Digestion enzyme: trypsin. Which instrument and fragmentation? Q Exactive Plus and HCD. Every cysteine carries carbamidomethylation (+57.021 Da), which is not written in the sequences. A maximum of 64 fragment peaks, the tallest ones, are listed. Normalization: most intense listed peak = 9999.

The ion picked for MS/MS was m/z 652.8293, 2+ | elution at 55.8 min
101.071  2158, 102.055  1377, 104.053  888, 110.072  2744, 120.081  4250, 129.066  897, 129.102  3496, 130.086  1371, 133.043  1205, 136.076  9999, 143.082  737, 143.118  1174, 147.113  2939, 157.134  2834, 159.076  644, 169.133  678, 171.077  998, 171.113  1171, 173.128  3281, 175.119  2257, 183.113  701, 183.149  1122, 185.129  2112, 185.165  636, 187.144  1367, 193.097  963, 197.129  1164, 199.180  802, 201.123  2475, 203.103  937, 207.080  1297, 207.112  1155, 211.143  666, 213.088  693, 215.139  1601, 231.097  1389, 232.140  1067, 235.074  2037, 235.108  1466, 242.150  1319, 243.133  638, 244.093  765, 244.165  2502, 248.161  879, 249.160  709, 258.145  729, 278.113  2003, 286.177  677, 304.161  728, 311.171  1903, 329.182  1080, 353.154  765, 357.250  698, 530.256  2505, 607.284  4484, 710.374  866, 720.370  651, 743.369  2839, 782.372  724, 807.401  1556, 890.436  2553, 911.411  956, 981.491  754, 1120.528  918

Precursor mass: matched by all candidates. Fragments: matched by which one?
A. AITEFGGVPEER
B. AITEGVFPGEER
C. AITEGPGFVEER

Option: A; peptide: AITEFGGVPEER.

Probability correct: 99%
Annotation: imm(F) at 120.08 | y7 at 743.37 | a2 at 157.13 | y8 at 890.44 | y4 at 530.26 | y1 at 175.12 | b2 at 185.13 | internal GGVP at 311.17 | imm(E) at 102.06 | y10 at 1120.53 | y2 at 304.16 | b3 at 286.18